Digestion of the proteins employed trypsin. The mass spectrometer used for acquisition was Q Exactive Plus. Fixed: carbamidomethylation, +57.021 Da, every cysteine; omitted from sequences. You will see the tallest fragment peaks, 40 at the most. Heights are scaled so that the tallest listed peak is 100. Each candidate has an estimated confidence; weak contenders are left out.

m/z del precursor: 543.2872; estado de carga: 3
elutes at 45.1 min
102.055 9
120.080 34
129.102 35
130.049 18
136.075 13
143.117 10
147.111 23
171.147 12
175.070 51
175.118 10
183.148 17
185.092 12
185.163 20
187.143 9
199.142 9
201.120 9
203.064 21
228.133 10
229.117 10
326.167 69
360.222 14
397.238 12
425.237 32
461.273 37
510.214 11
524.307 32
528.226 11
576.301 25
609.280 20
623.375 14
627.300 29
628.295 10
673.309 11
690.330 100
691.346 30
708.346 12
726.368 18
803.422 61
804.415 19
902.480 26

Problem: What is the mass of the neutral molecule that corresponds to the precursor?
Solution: It is 1626.840 Da, since (m/z − 1.00728) × 3 gives that value.

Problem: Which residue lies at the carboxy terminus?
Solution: The residue is lysine (K).

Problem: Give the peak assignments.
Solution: 147.111 = y1 +K; 360.222 = y4 +GGV; 461.273 = y5 +T; 576.301 = y6 +D; 690.330 = y7 +N; 803.422 = y8 +I; 902.480 = y9 +V; 203.064 = b2 +DS; 528.226 = b5 +PLD; 627.300 = b6 +V; 726.368 = b7 +V; 129.102 = y1-H2O; 673.309 = y7-NH3; 510.214 = b5-H2O; 609.280 = b6-H2O; 708.346 = b7-H2O; 175.070 = a2; 171.147 = int(VV-CO); 185.092 = int(SP); 199.142 = int(VV); 201.120 = int(LD-CO); 228.133 = int(IN); 229.117 = int(LD); 326.167 = int(PLD); 425.237 = int(PLDV); 524.307 = int(PLDVV); 623.375 = int(PLDVVV)

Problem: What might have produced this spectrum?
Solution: DSPLDVVVINDTGGVK, probability 99%

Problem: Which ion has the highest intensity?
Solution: That peak, m/z 690.330, is y7: the last 7 residues (NDTGGVK), charge 1+.

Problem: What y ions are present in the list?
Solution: y1, y4, y5, y6, y7, y8 and y9.

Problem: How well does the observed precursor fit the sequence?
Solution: Against the calculated m/z of 543.2894, the error is -4.1 ppm.